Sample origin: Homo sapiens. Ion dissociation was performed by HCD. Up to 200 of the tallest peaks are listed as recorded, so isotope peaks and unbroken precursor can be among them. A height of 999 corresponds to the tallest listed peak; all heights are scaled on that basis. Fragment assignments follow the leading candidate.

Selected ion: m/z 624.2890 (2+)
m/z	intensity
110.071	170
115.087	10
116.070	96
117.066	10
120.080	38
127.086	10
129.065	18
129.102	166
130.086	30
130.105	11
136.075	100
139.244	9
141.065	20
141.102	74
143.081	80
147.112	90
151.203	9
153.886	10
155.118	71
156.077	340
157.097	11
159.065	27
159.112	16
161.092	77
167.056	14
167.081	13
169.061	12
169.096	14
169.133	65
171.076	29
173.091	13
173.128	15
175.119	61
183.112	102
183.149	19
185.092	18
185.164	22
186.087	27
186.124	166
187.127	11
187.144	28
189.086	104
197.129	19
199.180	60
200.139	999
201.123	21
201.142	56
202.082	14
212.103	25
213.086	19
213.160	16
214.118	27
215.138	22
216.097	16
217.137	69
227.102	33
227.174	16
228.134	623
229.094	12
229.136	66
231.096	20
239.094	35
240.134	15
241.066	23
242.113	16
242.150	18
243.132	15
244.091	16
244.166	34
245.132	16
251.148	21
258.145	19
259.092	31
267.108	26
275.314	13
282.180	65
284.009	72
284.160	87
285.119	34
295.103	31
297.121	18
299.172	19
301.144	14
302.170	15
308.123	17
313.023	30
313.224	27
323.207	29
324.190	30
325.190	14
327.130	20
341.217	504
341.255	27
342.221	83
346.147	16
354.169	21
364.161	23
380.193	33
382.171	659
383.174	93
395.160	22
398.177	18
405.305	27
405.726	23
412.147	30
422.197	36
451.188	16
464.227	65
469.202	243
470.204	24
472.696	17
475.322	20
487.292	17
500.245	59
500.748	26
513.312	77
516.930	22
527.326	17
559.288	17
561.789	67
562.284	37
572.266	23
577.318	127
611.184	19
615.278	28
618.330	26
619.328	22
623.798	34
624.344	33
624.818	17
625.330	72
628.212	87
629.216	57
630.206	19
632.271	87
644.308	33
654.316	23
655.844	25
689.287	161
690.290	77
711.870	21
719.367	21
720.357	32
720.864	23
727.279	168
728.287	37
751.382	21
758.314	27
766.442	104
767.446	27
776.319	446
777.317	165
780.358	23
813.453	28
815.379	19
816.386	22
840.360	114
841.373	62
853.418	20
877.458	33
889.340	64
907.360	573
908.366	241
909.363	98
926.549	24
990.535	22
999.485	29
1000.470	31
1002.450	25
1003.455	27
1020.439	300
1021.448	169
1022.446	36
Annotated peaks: 156.077 (y1 +H); 285.119 (y2 +E); 382.171 (y3 +P); 469.202 (y4 +S); 632.271 (y5 +Y); 689.287 (y6 +G); 776.319 (y7 +S); 907.360 (y8 +M); 1020.439 (y9 +I); 228.134 (b2 +NL); 341.217 (b3 +I); 559.288 (b5 +MS); 267.108 (y2-H2O); 364.161 (y3-H2O); 451.188 (y4-H2O); 758.314 (y7-H2O); 889.340 (y8-H2O); 323.207 (b3-H2O); 324.190 (b3-NH3); 200.139 (a2); 313.224 (a3); 615.278 (parent-H2O++); 157.097 (internal SP-CO); 167.081 (internal SP-H2O); 185.092 (internal SP); 199.180 (internal LI-CO); 217.137 (internal IM-CO); 227.102 (internal PE); 227.174 (internal LI); 245.132 (internal IM); 308.123 (internal SGY); 110.071 (immonium H); 136.075 (immonium Y); 201.142 (a2 isotope); 229.136 (b2 isotope); 325.190 (b3-NH3 isotope); 342.221 (b3 isotope); 383.174 (y3 isotope); 470.204 (y4 isotope); 690.290 (y6 isotope); 777.317 (y7 isotope); 908.366 (y8 isotope); 909.363 (y8 2nd isotope); 1021.448 (y9 isotope); 1022.446 (y9 2nd isotope)
Hits:
  NLIMSGYSPEH: 0.99
Molecular formula: C54H82N14O18S | Monoisotopic mass: 1246.5652 Da | Precursor mass error: -1.4 ppm | Neutral mass: 1246.563 Da